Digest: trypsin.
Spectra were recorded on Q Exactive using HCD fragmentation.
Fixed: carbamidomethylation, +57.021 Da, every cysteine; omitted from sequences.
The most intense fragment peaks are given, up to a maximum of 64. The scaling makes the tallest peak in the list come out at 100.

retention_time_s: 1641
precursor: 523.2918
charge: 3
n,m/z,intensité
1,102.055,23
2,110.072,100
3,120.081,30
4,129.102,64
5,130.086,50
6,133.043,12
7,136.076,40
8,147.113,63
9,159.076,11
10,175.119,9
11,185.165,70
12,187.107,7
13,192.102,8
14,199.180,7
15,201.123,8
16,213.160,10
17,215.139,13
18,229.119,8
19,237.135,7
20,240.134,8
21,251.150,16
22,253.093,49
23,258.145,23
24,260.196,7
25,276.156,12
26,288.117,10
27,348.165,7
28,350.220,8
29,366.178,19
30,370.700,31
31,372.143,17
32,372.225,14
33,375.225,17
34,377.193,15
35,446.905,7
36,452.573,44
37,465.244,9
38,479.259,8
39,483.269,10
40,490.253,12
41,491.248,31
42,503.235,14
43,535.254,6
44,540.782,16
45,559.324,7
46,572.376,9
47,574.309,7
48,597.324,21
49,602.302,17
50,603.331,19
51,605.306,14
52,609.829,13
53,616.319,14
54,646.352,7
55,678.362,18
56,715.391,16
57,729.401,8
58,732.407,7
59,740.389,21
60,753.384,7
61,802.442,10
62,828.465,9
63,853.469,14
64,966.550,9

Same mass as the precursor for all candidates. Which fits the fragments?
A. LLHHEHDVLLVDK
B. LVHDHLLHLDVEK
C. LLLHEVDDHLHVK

Answer: B
Matched b and y ions stand at 3 for A, 19 for B and 1 for C.

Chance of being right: 0.99
What each peak is: 102.055 imm(E); 110.072 imm(H); 129.102 y1-H2O+; 130.086 y1-NH3+; 147.113 y1+; 185.165 a2+; 201.123 int LD-CO; 213.160 b2+; 229.119 int LD; 237.135 int VH; 251.150 int HL; 253.093 int HD; 258.145 y2-H2O+; 276.156 y2+; 350.220 b3+; 366.178 int DHL; 370.700 y6++; 375.225 y3+; 452.573 y11+++; 465.244 b4+; 479.259 int DHLL; 483.269 b8++; 490.253 y4+; 503.235 int HDHL; 574.309 a5+; 597.324 b10++; 602.302 b5+; 603.331 y5+; 609.829 y10++; 678.362 y11++; 715.391 b6+; 740.389 y6+; 828.465 b7+; 853.469 y7+; 966.550 y8+